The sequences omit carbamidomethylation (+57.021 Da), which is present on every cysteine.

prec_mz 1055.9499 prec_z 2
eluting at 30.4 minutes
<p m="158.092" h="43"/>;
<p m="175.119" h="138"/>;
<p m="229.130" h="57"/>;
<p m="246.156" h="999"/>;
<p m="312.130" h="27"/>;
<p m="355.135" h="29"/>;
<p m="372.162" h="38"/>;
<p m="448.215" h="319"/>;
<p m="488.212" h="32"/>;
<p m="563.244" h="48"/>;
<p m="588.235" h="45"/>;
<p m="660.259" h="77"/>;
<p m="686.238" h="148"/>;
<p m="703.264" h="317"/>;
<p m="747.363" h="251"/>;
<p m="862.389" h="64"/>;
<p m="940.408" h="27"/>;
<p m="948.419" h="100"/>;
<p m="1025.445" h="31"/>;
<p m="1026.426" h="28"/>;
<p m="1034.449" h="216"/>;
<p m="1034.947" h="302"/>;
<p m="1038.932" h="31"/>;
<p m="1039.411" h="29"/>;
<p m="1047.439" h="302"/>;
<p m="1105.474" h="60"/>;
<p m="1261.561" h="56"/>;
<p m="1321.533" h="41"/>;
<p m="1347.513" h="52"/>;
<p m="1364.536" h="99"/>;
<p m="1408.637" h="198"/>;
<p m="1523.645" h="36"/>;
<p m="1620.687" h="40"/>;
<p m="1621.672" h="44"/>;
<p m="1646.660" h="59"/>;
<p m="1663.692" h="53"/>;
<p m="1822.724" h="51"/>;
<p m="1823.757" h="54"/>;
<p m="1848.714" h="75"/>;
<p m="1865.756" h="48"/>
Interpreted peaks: y1 +R at 175.119, y2 +A at 246.156, y4 +SD at 448.215, y5 +D at 563.244, y7 +LA at 747.363, y8 +D at 862.389, y10 +NE at 1105.474, y12 +GV at 1261.561, y13 +F at 1408.637, y14 +D at 1523.645, y17++ +RSE at 948.419, b3 +[Carbamyl]-GDR at 372.162, b5 +SE at 588.235, b6 +D at 703.264, b12 at 1364.536, b15 +LAD at 1663.692, b17 +SD at 1865.756, y1-NH3 at 158.092, y2-NH3 at 229.130, b3-NH3 at 355.135, b6-NH3 at 686.238, b12-NH3 at 1347.513, b15-NH3 at 1646.660, b17-NH3 at 1848.714, precursor-NH3++ at 1047.439, internal DRSE at 488.212
Call: [Carbamyl]-GDRSEDFGVNEDLADSDAR
Match confidence: confident, 99%
PTMs: carbamylation on the N-terminus | Chemical formula: C83H127N27O38 | Bonds covered: 12 of 18 | Measured neutral mass: 2109.885 Da

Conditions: The material is from Homo sapiens. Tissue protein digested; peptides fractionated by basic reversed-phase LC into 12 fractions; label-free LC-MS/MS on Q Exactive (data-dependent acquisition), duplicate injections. Recorded for this sample: material: lung tissue; clinical group: adjacent non-tumor lung; method: label-free LC-MS/MS, Q Exactive, basic reversed-phase fractionation; fraction: bRPLC fraction 01. Proteins were subjected to digestion with trypsin. The peptide ions were fragmented by HCD.